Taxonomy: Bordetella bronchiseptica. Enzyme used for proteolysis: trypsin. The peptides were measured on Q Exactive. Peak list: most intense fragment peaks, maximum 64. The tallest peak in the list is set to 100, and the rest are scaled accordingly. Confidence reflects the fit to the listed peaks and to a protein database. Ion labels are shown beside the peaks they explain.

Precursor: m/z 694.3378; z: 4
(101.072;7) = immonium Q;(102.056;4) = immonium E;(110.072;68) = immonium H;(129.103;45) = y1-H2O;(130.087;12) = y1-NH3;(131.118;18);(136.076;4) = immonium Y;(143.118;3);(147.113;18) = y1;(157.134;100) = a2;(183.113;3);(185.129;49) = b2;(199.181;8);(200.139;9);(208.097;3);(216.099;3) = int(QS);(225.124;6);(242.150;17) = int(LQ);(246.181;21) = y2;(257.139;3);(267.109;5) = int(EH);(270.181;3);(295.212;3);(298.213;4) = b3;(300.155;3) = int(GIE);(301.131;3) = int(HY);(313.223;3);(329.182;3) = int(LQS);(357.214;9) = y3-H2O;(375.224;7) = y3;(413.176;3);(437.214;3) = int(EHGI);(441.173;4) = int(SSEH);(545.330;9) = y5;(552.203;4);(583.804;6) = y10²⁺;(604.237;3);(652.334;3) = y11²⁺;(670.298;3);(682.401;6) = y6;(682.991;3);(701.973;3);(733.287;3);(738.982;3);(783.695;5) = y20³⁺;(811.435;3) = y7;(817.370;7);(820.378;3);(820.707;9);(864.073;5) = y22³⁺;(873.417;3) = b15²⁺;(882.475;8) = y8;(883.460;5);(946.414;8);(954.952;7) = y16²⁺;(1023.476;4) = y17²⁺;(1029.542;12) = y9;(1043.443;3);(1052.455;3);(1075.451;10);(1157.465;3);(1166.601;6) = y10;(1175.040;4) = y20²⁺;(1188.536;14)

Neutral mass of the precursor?
The value is 2773.322 Da, the product of (m/z − 1.00728) and 4.

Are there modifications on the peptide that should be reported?
Negative.

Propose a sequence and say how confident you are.
1. ALLQSSEHYEQANHHFAEHGIEVK: 0.99
Looks chimeric with: AKLEEFC[+57.0215]AYTR, charge 2, m/z 694.34; its peaks: 200.139 b2, 313.223 b3, 670.298 y5, 817.370 y6, 946.414 y7, 1075.451 y8, 1188.536 y9